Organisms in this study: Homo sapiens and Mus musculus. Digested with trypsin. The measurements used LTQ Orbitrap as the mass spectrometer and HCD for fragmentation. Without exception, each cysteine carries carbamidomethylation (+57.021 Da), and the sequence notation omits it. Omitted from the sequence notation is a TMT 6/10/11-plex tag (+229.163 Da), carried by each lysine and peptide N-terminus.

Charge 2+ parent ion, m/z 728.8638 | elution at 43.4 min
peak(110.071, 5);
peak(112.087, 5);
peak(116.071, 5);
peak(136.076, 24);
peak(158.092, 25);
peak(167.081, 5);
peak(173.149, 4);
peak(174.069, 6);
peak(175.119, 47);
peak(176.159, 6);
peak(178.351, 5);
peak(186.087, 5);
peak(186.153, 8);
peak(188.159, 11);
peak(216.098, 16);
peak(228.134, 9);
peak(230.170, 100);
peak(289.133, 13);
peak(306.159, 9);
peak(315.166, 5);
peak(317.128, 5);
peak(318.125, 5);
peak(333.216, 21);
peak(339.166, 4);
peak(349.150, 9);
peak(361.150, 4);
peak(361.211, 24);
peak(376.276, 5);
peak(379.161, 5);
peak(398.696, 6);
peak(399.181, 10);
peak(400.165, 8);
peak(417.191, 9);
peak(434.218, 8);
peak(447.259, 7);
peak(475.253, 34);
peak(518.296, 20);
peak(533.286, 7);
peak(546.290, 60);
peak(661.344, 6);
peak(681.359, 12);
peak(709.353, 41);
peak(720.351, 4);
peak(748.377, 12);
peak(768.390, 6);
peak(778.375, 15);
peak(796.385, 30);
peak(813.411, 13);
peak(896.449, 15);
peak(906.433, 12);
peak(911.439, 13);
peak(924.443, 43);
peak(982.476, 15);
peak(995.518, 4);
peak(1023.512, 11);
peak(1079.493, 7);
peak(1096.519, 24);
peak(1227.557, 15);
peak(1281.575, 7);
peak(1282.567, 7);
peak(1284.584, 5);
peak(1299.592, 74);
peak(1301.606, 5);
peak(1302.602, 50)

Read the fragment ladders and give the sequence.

A precursor at m/z 728.8638 with charge 2+ means a neutral mass of 1455.713 Da.

y series from the C-terminal end, starting value H2O + H+ (19.018):
y1 175.119: +156.101 = R
y2 306.159: +131.040 = M
y3 434.218: +128.059 = Q
y4 533.286: +99.068 = V
y5 661.344: +128.058 = Q
y6 748.377: +87.033 = S
y7 911.439: +163.062 = Y
y8 982.476: +71.037 = A
y9 1096.519: +114.043 = N
Subtract the last y ion from the whole peptide (MH+): 360.20 = M with the terminal +229.16

The b series goes from the N-terminus, and its starting value is a proton (1.007):
b1 361.211: +360.204 = M with the terminal +229.16
b2 475.253: +114.042 = N
b3 546.290: +71.037 = A
b4 709.353: +163.063 = Y
b5 796.385: +87.032 = S
b6 924.443: +128.058 = Q
b7 1023.512: +99.069 = V
Delta mass, final b ion to full peptide (MH+ minus water): 415.20 = an unassigned stretch

The matched peptide is MNAYSQVQMR, calculated mass 1455.717 Da.

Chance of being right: 99%
Ion assignments: 230.170 (tag ion) | 546.290 (b3) | 175.119 (y1) | 924.443 (b6) | 709.353 (b4) | 475.253 (b2) | 796.385 (b5) | 158.092 (y1-NH3) | 136.076 (imm Y) | 1096.519 (y9) | 361.211 (b1) | 333.216 (a1) | 518.296 (a3) | 216.098 (SQ internal) | 896.449 (a6) | 982.476 (y8) | 778.375 (b5-H2O) | 289.133 (y2-NH3) | 911.439 (y7) | 906.433 (b6-H2O) | 681.359 (a4) | 748.377 (y6) | 1023.512 (b7) | 228.134 (QV internal) | 306.159 (y2) | 349.150 (NAY internal) | 417.191 (y3-NH3) | 434.218 (y3) | 447.259 (a2) | 1079.493 (y9-NH3) | 533.286 (y4) | 768.390 (a5) | 661.344 (y5) | 315.166 (SQV internal) | 186.087 (NA internal) | 379.161 (YSQ internal) | 112.087 (imm R-NH3) | 720.351 (parent-NH3²⁺) | 361.150 (YSQ-H2O internal) | 995.518 (a7)